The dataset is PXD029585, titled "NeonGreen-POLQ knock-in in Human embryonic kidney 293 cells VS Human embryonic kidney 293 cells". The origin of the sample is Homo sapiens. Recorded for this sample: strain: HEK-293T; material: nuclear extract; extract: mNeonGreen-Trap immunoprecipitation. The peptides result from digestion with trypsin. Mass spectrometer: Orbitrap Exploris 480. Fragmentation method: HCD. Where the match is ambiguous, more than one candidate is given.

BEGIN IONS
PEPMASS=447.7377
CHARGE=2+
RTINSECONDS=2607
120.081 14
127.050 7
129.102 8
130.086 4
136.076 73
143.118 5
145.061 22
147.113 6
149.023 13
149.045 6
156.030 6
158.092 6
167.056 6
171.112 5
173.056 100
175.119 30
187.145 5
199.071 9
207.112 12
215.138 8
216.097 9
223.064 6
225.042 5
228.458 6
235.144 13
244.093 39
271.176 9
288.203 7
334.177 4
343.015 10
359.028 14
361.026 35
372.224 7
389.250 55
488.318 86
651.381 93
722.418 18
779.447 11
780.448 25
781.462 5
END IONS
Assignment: DGSFTVLR (probable)
Elemental formula: C39H63N11O13
Monoisotopic mass: 893.4607 Da
Explained intensity: 38%
Bonds covered: 5 of 7
Source protein: Echinoderm microtubule-associated protein-like 5 (EML5, Q05BV3)
Location: 387-394
Taxon: Homo sapiens
Order not shown by the fragments: S3-F4, T5-V6
Peaks accounted for: 175.119 [y1], 288.203 [y2], 488.318 [y4], 722.418 [y6], 779.447 [y7], 173.056 [b2], 158.092 [y1-NH3], 271.176 [y2-NH3], 145.061 [a2], 120.081 [imm F]